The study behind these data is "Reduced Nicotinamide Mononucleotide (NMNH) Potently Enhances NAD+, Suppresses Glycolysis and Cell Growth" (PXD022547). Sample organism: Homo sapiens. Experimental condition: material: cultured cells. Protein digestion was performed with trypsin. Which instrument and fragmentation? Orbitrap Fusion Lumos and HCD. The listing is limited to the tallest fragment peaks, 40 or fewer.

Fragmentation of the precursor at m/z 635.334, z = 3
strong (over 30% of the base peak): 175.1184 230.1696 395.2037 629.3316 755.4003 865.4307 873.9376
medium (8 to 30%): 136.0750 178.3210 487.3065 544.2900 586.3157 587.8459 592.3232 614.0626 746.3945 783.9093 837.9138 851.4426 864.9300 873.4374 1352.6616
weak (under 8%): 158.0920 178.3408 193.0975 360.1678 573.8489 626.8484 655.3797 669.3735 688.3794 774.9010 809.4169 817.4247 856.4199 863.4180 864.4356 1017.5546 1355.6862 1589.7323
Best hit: EK[+229.1629]NSEK[+229.1629]YGDGYR, probability 0.99
Chemical formula: C77[13C]8H132N20[15N]2O27
Explained intensity: 61%
Bonds covered: 9 of 11
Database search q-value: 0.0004
Species: Homo sapiens
Measured neutral mass: 1902.980 Da
Ion assignments: y3 395.2037, b9^2+ 755.4003, p-H2O^3+ 629.3316, tag ion 230.1696, b11^2+ 865.4307, y1 175.1184, imm(Y) 136.0750, b6^2+ 587.8459, b10^2+ 783.9093, y7^2+ 544.2900, b9-H2O^2+ 746.3945, b2 487.3065, y11^3+ 592.3232, y1-NH3 158.0920, b5 817.4247, b7^2+ 669.3735, b4 688.3794, b10-H2O^2+ 774.9010